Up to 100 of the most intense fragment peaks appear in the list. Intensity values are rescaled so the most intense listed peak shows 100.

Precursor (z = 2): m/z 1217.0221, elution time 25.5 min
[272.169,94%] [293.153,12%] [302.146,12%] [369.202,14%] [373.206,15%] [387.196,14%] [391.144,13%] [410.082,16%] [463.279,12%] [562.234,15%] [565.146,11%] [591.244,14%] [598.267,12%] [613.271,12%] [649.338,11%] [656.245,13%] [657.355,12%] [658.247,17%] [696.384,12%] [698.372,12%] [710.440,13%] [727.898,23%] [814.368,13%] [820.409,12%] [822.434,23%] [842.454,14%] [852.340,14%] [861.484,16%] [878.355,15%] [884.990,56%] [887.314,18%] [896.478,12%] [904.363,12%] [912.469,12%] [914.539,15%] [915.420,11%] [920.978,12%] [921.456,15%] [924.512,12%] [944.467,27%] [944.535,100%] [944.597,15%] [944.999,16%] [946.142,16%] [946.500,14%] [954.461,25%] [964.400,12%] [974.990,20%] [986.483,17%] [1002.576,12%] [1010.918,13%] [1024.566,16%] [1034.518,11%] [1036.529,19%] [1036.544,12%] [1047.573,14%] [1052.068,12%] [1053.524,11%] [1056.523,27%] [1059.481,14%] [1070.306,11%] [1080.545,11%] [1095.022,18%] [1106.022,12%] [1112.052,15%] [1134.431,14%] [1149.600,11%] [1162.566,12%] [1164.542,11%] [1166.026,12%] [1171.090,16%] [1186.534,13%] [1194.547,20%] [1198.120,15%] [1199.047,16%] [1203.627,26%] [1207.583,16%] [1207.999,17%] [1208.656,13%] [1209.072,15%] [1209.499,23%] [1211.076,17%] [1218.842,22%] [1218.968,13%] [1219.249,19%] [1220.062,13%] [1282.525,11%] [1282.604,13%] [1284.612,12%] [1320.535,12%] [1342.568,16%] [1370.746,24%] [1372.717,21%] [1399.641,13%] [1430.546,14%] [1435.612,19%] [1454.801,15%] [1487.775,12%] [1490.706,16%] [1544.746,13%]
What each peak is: 272.169 -> y2, 387.196 -> y3, 814.368 -> y8, 1282.604 -> y13, 656.245 -> b5, 904.363 -> b7, 878.355 -> b16-H2O^2, 1207.999 -> p-H2O^2
ID: C[Pyro-carbamidomethyl]HEFVTFSC[Carbamidomethyl]PGADKGPASDDPR (prob. 0.35)

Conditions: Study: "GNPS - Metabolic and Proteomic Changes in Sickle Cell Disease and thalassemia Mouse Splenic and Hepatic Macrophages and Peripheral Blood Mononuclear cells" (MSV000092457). Sample source (organism): Mus musculus. The study asks how macrophage metabolism and proteome are reprogrammed in two mouse models of beta-globin disorders: Berkeley sickle cell mice (Berk-ss) and beta-thalassemia mice (Hbbth3/+). Both are compared with background C57BL6/J mice. Spleen macrophages, liver macrophages and peripheral blood mononuclear cells were profiled by metabolomics and proteomics. Experimental condition: material: spleen macrophages; health: beta-thalassemia; genotype: Hbbth3/+ (heterozygous beta1/beta2 globin deletion). The digesting enzyme was trypsin. Instrument | timsTOF Pro 2.